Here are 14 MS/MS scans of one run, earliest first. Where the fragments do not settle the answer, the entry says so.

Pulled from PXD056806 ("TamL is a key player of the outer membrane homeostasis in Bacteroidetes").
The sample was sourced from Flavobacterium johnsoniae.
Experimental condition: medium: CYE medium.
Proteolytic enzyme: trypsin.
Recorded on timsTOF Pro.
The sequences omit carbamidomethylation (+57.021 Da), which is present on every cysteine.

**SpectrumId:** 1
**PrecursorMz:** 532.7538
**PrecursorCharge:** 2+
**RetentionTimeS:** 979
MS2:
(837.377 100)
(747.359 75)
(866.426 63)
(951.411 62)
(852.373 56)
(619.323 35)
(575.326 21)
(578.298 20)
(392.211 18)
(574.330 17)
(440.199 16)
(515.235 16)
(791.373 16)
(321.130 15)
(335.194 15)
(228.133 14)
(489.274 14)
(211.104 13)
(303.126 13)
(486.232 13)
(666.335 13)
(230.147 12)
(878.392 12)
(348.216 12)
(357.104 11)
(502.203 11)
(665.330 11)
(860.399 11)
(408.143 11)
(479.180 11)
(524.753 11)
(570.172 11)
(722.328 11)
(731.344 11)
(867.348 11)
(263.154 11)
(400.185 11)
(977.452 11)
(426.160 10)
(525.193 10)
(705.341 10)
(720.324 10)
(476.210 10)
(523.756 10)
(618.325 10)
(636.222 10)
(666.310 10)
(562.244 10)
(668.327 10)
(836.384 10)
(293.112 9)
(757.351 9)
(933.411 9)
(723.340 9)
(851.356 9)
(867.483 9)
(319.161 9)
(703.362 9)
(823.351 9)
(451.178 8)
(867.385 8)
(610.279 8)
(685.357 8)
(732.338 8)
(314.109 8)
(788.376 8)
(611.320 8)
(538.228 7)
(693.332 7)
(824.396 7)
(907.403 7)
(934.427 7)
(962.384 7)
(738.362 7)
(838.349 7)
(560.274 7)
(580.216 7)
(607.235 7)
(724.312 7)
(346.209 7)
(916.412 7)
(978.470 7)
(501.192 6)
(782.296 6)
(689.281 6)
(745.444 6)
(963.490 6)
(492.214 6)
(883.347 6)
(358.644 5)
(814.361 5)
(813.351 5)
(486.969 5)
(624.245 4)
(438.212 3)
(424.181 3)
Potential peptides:
1. INN(+0.98)GSWGSTK 95%
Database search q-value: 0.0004
Species: Flavobacterium johnsoniae
Stretches of unproven order: N3-G4, S8-K10
Peak labels:
211.104  b2-NH3+
228.133  b2+
230.147  y2-H2O+
335.194  y3+
392.211  y4+
400.185  b4+
476.210  y9++
523.756  precursor-H2O++
560.274  y5-H2O+
578.298  y5+
665.330  y6+
837.377  y8+
933.411  y9-H2O+
951.411  y9+

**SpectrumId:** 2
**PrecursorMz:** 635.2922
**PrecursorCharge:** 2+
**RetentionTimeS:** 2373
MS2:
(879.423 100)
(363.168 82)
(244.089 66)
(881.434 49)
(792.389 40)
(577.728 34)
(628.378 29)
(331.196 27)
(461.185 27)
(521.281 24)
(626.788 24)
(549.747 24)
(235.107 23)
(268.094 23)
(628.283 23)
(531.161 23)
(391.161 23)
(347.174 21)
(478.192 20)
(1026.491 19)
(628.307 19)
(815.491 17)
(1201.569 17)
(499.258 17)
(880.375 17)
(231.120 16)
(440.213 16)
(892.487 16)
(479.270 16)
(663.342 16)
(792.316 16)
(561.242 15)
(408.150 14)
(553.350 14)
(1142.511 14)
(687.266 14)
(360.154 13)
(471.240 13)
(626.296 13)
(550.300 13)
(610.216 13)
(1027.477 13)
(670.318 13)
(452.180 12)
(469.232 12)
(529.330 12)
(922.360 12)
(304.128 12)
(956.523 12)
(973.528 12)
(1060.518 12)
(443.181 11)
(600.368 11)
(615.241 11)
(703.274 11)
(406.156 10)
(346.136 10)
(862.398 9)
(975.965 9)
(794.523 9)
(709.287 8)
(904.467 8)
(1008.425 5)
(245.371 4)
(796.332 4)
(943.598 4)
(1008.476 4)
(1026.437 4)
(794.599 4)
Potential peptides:
1. AGDFSQ(+0.98)NAFSPK 95%
2. AGDFSQN(+0.98)AFSPK 5%
The doubt is over which residue is modified.
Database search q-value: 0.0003
Species: Flavobacterium johnsoniae
Stretches of unproven order: A1-D3, N7-A8, S10-K12
Peak labels (first sequence):
244.089  b3+
331.196  y3+
363.168  a4+
391.161  b4+
440.213  y8++
478.192  b5+
663.342  y6+
703.274  b7-H2O+
792.316  b8+
792.389  y7+
862.398  y8-NH3+
879.423  y8+
922.360  b9-NH3+
1008.476  y9-H2O+
1026.491  y9+

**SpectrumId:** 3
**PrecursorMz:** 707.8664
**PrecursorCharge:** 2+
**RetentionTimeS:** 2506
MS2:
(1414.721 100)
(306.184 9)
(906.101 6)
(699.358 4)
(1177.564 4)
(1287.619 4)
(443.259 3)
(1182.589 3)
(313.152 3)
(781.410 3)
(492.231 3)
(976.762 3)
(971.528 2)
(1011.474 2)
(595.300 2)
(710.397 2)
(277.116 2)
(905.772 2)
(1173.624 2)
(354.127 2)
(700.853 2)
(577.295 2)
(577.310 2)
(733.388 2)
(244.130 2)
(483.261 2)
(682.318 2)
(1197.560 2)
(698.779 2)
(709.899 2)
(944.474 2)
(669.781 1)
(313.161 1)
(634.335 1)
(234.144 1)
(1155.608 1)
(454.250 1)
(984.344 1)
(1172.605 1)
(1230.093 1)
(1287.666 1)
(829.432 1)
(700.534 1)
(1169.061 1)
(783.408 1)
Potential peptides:
1. KN(+0.98)NLYVYDVASK 60%
Peak labels:
234.144  y2+
244.130  b2+
577.295  y10-H2O++
699.358  precursor-NH3++
733.388  b6+
781.410  y7+
944.474  y8+
1011.474  b8+
1414.721  precursor+

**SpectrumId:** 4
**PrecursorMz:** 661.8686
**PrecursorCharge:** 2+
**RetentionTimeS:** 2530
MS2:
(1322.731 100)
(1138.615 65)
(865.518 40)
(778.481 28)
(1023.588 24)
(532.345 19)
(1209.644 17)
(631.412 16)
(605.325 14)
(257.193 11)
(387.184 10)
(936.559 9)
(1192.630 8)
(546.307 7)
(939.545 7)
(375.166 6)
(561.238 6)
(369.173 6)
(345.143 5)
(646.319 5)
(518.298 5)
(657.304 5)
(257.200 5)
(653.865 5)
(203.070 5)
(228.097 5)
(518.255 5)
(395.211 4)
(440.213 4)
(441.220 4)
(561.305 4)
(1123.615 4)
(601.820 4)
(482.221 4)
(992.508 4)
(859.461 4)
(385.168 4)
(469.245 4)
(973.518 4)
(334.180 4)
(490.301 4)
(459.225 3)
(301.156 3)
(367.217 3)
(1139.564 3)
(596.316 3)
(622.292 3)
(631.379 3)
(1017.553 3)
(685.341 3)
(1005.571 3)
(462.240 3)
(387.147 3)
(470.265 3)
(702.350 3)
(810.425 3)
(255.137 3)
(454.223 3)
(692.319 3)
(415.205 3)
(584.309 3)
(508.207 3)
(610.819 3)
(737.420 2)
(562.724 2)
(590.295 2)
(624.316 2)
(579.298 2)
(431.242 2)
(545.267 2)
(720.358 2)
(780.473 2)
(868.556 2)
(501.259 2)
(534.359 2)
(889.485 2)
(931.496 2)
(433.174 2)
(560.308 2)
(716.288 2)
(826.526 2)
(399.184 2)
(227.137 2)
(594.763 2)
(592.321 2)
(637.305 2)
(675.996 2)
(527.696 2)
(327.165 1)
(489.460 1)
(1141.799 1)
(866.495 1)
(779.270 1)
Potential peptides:
1. LADSASFVSGLKK 99%
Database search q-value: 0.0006
Stretches of unproven order: S9-K13
Peak labels:
345.143  internal ADSA
369.173  b4-H2O+
387.184  b4+
440.213  b5-H2O+
532.345  y5+
545.267  b6+
561.305  y11-NH3++
596.316  y12-H2O++
605.325  y12++
631.412  y6+
692.319  b7+
778.481  y7+
865.518  y8+
936.559  y9+
1005.571  y10-H2O+
1023.588  y10+
1138.615  y11+
1192.630  y12-NH3+
1209.644  y12+
1322.731  precursor+

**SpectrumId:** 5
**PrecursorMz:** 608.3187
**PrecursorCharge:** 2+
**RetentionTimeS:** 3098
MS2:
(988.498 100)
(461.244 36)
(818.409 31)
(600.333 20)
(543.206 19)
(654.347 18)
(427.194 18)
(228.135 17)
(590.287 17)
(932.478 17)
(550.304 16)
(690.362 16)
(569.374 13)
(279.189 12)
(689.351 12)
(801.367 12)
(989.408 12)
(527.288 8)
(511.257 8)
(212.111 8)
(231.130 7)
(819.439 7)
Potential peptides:
1. NIGLEVETNAR 99%
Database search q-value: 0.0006
Stretches of unproven order: N1-I2, G3-L4, T8-R11
Peak labels:
228.135  b2+
461.244  y4+
527.288  b5+
590.287  y5+
689.351  y6+
801.367  y7-NH3+
818.409  y7+
988.498  y9+

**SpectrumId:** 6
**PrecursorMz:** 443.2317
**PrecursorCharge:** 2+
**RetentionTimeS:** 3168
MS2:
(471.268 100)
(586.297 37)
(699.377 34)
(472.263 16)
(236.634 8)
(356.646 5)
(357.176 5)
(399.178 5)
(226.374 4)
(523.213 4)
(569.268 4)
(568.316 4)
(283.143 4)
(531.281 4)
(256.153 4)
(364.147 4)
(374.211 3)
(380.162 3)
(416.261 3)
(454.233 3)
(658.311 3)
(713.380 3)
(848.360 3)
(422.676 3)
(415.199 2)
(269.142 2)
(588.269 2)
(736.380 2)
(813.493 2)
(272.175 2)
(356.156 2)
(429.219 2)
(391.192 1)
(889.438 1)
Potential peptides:
1. WLDPAQR 98%
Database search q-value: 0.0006
Stretches of unproven order: A5-R7
Peak labels:
272.175  a2+
374.211  y3+
415.199  b3+
471.268  y4+
569.268  y5-NH3+
586.297  y5+
699.377  y6+

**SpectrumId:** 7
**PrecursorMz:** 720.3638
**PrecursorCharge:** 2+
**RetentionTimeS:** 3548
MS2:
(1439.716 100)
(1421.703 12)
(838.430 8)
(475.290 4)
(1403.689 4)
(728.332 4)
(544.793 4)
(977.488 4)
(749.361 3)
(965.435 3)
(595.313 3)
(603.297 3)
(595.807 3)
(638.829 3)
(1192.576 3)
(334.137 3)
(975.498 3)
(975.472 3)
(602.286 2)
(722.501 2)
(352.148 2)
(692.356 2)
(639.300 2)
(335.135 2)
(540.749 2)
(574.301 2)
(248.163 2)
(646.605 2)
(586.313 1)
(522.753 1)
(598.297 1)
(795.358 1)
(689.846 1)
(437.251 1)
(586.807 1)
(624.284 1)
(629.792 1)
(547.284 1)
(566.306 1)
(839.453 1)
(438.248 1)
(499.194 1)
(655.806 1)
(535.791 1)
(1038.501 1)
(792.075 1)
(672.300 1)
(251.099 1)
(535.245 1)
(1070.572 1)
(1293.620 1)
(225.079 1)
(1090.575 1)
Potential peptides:
1. YSTLHFTDNLTK 99%
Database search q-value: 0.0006
Species: Flavobacterium johnsoniae
Stretches of unproven order: T7-D8, N9-L10
Peak labels:
248.163  y2+
251.099  b2+
334.137  b3-H2O+
352.148  b3+
475.290  y4+
535.791  y9-H2O++
544.793  y9++
574.301  a5+
586.313  y10-H2O++
586.807  y10-NH3++
595.313  y10++
602.286  b5+
638.829  y11++
749.361  b6+
838.430  y7+
965.435  b8+
975.498  y8+
1070.572  y9-H2O+
1192.576  b10+
1293.620  b11+
1439.716  precursor+

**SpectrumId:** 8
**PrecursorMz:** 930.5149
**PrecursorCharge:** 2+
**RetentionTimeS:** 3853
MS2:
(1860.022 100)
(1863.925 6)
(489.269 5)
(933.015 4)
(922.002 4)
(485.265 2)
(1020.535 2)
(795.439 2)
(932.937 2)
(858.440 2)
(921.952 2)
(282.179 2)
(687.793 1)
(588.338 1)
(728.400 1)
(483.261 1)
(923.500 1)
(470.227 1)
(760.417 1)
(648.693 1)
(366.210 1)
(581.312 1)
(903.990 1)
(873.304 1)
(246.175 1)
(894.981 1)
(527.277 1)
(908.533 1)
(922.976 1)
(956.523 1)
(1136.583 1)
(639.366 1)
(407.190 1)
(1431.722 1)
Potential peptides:
1. SIANVNKLN(+0.98)GFLVDQVK 65%
Peak labels:
485.265  b5+
489.269  y4+
581.312  b6-H2O+
588.338  y5+
922.002  precursor-NH3++
1020.535  y9+
1860.022  precursor+

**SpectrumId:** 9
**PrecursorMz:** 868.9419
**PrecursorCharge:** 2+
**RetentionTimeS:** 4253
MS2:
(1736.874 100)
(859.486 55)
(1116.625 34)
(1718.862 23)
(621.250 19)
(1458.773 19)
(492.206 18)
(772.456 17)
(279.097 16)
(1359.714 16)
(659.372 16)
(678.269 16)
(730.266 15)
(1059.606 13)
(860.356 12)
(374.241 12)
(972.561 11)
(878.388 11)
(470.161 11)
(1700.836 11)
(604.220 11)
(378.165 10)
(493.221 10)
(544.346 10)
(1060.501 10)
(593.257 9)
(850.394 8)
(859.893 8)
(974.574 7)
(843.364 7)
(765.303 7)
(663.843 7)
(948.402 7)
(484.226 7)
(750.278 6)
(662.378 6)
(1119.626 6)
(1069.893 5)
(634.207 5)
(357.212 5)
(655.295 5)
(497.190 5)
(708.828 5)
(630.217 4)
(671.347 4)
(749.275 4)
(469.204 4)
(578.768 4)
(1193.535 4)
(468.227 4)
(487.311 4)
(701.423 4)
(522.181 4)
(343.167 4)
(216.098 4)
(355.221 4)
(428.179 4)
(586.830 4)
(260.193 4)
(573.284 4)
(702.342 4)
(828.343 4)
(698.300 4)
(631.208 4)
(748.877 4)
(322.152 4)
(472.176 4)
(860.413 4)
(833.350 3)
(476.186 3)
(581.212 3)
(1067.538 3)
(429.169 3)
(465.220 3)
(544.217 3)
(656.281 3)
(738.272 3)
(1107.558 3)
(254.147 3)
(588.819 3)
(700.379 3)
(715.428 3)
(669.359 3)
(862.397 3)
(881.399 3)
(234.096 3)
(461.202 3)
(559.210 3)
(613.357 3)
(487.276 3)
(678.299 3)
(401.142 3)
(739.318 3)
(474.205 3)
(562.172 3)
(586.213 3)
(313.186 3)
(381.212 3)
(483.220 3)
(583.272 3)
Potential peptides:
1. YDVNEGSISIDGINIK 99%
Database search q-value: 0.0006
Species: Flavobacterium johnsoniae
Stretches of unproven order: Y1-D2, G12-I13, I15-K16
Peak labels:
260.193  y2+
279.097  b2+
357.212  y3-NH3+
374.241  y3+
378.165  b3+
474.205  b4-H2O+
492.206  b4+
544.346  y5+
593.257  a5+
604.220  b5-NH3+
621.250  b5+
659.372  y6+
671.347  y13-H2O++
678.269  b6+
765.303  b7+
772.456  y7+
850.394  a8+
859.486  y8+
860.413  precursor-NH3++
878.388  b8+
948.402  b9-NH3+
972.561  y9+
1059.606  y10+
1060.501  b10-H2O+
1116.625  y11+
1193.535  b11+
1359.714  y13+
1458.773  y14+
1736.874  precursor+

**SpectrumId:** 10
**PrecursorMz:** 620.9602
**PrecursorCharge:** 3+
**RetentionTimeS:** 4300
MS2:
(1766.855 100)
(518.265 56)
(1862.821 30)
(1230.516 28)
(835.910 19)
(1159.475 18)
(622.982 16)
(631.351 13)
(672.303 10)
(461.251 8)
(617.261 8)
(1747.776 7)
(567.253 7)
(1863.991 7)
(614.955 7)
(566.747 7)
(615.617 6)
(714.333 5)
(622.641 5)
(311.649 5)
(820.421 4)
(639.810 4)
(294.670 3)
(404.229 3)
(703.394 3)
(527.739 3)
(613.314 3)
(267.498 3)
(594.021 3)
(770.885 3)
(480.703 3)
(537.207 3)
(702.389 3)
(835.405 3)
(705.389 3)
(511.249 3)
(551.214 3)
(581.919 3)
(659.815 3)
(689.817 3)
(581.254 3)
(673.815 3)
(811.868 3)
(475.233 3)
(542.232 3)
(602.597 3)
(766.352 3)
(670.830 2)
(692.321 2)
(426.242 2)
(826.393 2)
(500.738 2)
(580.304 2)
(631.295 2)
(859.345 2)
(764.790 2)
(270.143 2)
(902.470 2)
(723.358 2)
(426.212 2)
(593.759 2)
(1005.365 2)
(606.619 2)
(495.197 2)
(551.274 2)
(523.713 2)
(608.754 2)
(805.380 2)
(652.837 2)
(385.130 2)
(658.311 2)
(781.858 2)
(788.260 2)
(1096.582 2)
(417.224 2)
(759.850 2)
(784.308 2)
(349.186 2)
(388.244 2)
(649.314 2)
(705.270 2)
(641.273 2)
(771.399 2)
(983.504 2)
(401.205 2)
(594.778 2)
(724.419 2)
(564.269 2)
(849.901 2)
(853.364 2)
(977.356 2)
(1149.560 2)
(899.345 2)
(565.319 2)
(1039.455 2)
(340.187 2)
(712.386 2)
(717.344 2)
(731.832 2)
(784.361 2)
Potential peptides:
1. LADTYLMEAEALGGTGAR and a sodium ion in place of a proton (+21.982 Da), position not fixed by the fragments 90%
Species: Flavobacterium johnsoniae
Peak labels:
401.205  b4+
404.229  y4+
461.251  y5+
518.265  y6+
564.269  b5+
614.955  precursor-H2O+++
631.351  y7+
649.314  y13++
702.389  y8+
902.470  y10+
1159.475  b10+
1230.516  b11+
1747.776  y17+

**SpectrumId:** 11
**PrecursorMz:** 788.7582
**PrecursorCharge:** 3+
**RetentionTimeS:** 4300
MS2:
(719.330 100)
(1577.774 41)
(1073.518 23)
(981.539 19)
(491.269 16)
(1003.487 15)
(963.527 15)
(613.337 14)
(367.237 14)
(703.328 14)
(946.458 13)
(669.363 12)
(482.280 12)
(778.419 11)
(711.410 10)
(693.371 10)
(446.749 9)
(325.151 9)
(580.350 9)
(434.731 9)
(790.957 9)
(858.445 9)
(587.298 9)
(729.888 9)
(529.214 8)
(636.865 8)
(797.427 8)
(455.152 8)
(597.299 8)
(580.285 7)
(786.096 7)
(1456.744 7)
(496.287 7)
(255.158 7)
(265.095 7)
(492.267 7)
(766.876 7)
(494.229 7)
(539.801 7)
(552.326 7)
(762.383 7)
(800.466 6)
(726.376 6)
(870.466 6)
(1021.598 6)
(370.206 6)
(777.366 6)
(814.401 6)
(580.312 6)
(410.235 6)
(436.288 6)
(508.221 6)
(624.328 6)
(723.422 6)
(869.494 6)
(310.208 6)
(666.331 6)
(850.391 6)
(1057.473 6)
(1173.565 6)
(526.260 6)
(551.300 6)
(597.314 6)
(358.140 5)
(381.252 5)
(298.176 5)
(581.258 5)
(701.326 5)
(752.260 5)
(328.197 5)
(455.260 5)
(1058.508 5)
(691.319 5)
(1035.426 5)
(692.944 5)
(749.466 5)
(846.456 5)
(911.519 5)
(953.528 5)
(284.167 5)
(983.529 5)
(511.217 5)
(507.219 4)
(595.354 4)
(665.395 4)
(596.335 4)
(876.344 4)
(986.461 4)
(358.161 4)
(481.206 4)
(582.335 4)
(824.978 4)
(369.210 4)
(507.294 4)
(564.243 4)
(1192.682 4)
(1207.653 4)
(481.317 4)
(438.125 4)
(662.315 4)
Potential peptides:
1. LASLNNPSIAPIVAGNLGN(+0.98)GQNTK 70%
2. LASLNNPSIAPIVAGNLGNGQN(+0.98)TK 10%
3. LASLNNPSIAPIVAGNLGNGQ(+0.98)NTK 5%
The doubt is over which residue is modified.
Species: Flavobacterium johnsoniae
Peak labels (first sequence):
298.176  internal PSI
367.237  b4-H2O+
381.252  internal APIV
587.298  y12++
613.337  b6+
662.315  y6+
701.326  y7-H2O+
719.330  y7+
797.427  b8+
814.401  y8-H2O+
946.458  y9+
963.527  b10-H2O+
981.539  b10+
986.461  y10-NH3+
1003.487  y10+
1057.473  y11-NH3+
1173.565  y12+

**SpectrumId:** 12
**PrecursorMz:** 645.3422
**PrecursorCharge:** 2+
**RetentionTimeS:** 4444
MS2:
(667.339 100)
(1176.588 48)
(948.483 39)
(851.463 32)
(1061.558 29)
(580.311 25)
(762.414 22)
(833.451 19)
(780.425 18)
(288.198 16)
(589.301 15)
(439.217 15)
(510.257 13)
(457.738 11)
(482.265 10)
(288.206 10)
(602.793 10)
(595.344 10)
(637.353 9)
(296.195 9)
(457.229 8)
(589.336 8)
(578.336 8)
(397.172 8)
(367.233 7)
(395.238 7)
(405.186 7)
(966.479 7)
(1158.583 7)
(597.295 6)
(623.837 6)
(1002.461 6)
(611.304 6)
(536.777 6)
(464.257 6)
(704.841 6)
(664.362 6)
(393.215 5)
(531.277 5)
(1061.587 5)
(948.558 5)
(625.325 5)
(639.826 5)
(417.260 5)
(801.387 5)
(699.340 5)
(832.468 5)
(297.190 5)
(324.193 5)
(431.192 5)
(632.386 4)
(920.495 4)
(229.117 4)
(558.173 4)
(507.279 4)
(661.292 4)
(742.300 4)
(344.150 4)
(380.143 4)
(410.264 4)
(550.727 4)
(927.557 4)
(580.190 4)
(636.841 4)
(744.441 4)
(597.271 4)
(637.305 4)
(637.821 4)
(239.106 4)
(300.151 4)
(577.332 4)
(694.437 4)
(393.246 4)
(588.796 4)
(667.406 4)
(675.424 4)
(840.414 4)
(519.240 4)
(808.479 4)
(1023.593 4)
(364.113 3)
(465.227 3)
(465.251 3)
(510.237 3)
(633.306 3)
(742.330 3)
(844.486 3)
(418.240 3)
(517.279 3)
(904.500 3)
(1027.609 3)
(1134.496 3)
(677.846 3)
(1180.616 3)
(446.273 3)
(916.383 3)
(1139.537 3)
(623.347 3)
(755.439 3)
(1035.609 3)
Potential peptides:
1. IDLD(-18.01)ALSYELR 85%
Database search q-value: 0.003
Species: Flavobacterium johnsoniae
Stretches of unproven order: Y8-E9, L10-R11
Peak labels:
229.117  b2+
288.206  y2+
324.193  b3-H2O+
380.143  internal SYE
397.172  internal DLD(-18.01)A
439.217  b4+
510.257  b5+
531.277  y9++
580.311  y4+
588.796  y10++
595.344  a6+
623.347  b6+
667.339  y5+
762.414  y6-H2O+
780.425  y6+
833.451  y7-H2O+
851.463  y7+
948.483  y8+
1002.461  b9+
1061.558  y9+
1158.583  y10-H2O+
1176.588  y10+

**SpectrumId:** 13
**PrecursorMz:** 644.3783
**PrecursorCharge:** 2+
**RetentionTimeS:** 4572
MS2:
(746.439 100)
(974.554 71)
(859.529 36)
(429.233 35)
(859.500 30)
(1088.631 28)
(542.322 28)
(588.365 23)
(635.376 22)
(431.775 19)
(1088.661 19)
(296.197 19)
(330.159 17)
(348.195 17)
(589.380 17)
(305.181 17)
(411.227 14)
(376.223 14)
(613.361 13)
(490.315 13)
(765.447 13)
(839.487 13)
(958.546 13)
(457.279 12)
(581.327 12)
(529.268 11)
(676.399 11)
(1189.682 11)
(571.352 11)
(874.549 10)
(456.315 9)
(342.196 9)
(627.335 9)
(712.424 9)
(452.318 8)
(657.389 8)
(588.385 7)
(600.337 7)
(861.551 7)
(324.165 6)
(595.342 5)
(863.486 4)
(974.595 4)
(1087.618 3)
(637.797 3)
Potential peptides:
1. VTLDLASLVAGTK 99%
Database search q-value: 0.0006
Stretches of unproven order: V1-T2, L8-V9, G11-K13
Peak labels:
296.197  b3-H2O+
305.181  y3+
376.223  y4+
411.227  b4-H2O+
429.233  b4+
457.279  y5-H2O+
542.322  b5+
571.352  y6-NH3+
588.365  y6+
595.342  b6-H2O+
613.361  b6+
635.376  precursor-H2O++
657.389  y7-H2O+
746.439  y8+
859.529  y9+
974.554  y10+
1087.618  y11+

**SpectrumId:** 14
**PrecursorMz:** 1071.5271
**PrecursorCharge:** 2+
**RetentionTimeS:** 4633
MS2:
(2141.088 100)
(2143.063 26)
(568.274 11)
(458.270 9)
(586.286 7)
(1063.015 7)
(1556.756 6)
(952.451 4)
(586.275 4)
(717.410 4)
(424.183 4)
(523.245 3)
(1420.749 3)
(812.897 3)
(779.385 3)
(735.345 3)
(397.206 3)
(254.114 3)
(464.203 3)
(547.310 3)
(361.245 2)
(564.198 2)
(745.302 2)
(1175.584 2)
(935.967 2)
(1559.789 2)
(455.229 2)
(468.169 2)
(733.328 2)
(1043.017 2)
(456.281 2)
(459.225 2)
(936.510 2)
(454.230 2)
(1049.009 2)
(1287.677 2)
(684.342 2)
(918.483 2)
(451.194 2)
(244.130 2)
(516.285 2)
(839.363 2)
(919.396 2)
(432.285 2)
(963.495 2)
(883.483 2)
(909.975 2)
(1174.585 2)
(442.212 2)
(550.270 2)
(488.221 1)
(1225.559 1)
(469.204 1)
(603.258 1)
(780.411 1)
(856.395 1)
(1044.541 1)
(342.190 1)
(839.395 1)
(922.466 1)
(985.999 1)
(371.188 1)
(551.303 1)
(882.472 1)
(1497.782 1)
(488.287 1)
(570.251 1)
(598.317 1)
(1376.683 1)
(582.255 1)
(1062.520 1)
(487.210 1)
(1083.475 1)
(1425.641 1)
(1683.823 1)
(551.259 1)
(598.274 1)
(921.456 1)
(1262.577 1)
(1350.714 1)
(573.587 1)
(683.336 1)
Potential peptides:
1. GN(+0.98)VVTNPGDLMYYGIDATIK 90%
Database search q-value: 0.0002
Species: Flavobacterium johnsoniae
Stretches of unproven order: N2-V3, T5-N6, G8-D9, M11-Y12, G14-I15, T18-K20
Peak labels:
244.130  a3+
254.114  b3-H2O+
361.245  y3+
371.188  b4+
432.285  y4+
454.230  b5-H2O+
547.310  y5+
568.274  b6-H2O+
586.286  b6+
683.336  b7+
717.410  y7+
935.967  y17++
1043.017  y19++
1062.520  precursor-H2O++
1063.015  precursor-NH3++
1174.585  y10+
1262.577  b12+
1287.677  y11+
1425.641  b13+
1556.756  y14+